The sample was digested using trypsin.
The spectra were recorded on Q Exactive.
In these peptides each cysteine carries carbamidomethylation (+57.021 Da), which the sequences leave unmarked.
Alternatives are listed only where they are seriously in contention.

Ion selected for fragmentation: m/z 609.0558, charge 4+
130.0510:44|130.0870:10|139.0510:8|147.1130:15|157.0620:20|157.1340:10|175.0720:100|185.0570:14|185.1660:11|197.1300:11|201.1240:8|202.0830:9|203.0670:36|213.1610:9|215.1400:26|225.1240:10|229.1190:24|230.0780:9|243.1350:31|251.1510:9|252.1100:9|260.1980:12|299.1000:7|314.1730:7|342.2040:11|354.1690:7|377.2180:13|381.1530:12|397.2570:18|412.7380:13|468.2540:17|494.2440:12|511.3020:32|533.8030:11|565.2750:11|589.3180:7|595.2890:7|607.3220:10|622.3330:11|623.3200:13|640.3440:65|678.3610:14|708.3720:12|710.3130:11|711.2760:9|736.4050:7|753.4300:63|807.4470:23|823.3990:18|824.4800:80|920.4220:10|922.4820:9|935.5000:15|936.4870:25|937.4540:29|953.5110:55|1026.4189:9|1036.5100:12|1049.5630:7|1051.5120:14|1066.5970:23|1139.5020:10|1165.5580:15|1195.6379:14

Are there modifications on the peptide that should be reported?
No, nothing to report.

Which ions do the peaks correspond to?
a2: 175.0720
y5: 640.3440
y6: 753.4300
y8: 953.5110
b2: 203.0670
y4: 511.3020
int EL: 243.1350
int EL-CO: 215.1400
y8-NH3: 936.4870
int VE: 229.1190
y9: 1066.5970
y7-NH3: 807.4470
y3: 397.2570
y8-H2O++: 468.2540
y8-H2O: 935.5000
y1: 147.1130
y10: 1195.6379
b2-H2O: 185.0570
y5-NH3: 623.3200
y7++: 412.7380
y6++: 377.2180
y2: 260.1980
int ENH: 381.1530
y5-H2O: 622.3330
int LV-CO: 185.1660
int LVE: 342.2040
y9++: 533.8030
b11: 1139.5020
int EL-H2O: 225.1240
y1-NH3: 130.0870
int ND: 230.0780
int SN: 202.0830
b10: 1026.4189
int HL: 251.1510
int LV: 213.1610
int NH: 252.1100
int VE-CO: 201.1240
b3-H2O: 299.1000
y6-NH3: 736.4050
y10-H2O++: 589.3180
y9-NH3: 1049.5630
int LEA: 314.1730

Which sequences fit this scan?
DSNDGSEHALLVELEALENHLK
Confidence: high

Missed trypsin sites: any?
Count: 0.